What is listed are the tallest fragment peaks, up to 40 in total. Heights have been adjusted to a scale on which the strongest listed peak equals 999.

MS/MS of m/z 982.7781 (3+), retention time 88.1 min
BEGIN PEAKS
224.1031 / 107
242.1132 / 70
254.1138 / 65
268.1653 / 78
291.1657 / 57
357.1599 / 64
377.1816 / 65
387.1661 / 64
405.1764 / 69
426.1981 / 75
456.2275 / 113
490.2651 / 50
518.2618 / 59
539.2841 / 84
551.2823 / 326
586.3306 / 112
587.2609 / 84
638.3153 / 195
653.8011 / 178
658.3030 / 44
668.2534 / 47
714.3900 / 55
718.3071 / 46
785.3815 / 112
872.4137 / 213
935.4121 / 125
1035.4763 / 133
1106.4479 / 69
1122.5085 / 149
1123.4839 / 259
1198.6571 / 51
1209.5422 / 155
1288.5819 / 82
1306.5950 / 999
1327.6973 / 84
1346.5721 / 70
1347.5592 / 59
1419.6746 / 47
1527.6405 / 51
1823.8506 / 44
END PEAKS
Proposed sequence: GMPAVMMQNYPGSYLPSSYSFSPYGSK
Posterior probability: 0.99
Mods: none
Mass error: +1.7 ppm
Matched intensity: 75%
Bond coverage: 14 of 26
Observed mass: 2945.312 Da
Assignments:
291.1657 → y3 +GSK
551.2823 → y5 +PY
638.3153 → y6 +S
785.3815 → y7 +F
872.4137 → y8 +S
1035.4763 → y9 +Y
1122.5085 → y10 +S
1209.5422 → y11 +S
1306.5950 → y12 +P
653.8011 → y12^2
1419.6746 → y13 +L
1823.8506 → y17
357.1599 → b4
456.2275 → b5 +V
718.3071 → b7 +MM
1527.6405 → b14
1288.5819 → y12-H2O
1106.4479 → b10-NH3
1346.5721 → b13-H2O
1347.5592 → b13-NH3
224.1031 → internal PGS-H2O
242.1132 → internal PGS
268.1653 → internal PAV
405.1764 → internal YPGS
518.2618 → internal PGSYL
658.3030 → internal PAVMMQ

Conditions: Sampled organism(s): Mus musculus. Sample conditions: material: nuclear extract; extract: GFP-trap immunoprecipitate. Proteolysis was carried out with trypsin. Which instrument and fragmentation? Q Exactive HF-X and HCD.